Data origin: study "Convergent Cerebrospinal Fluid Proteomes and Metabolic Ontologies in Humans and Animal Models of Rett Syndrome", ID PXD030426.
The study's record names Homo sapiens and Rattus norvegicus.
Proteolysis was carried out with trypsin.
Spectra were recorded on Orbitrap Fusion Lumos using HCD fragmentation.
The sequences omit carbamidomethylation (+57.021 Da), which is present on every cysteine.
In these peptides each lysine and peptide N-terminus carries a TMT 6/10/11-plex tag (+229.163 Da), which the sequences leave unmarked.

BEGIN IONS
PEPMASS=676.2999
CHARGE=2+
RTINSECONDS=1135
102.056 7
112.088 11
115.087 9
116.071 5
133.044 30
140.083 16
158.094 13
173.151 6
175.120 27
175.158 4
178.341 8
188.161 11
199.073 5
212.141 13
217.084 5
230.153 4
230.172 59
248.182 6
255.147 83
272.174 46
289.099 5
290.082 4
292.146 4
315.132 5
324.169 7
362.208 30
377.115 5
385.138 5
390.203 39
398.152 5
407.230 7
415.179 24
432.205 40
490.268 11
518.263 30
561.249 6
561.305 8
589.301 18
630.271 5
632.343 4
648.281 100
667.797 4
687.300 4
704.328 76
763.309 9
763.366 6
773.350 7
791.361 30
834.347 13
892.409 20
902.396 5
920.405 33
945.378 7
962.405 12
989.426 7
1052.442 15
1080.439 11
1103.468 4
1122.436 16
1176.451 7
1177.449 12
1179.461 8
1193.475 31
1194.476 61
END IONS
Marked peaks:
648.281: y5
255.147: y2-NH3
704.328: b4
230.172: cleaved tag
272.174: y2
432.205: y3
390.203: b1
920.405: b6
133.044: C(cam) immonium
362.208: a1
518.263: b2
791.361: b5
175.120: y1
415.179: y3-NH3
892.409: a6
589.301: b3
1052.442: a7
158.094: y1-NH3
834.347: y7
962.405: y8
490.268: a2
1080.439: b7
112.088: R-NH3 immonium
763.309: y6
561.305: a3
102.056: E immonium
773.350: b5-H2O
945.378: y8-NH3
561.249: y4
763.366: a5
902.396: b6-H2O
315.132: int. QAD
630.271: y5-H2O
199.073: int. SE-H2O
377.115: int. SEC
217.084: int. SE
290.082: int. EC
667.797: prec-NH3(2+)
687.300: b4-NH3
What it could be:
- CQADSECPR: 99%
Modifications: only the fixed ones
Mass error: -0.5 ppm
Bond coverage: 8 of 8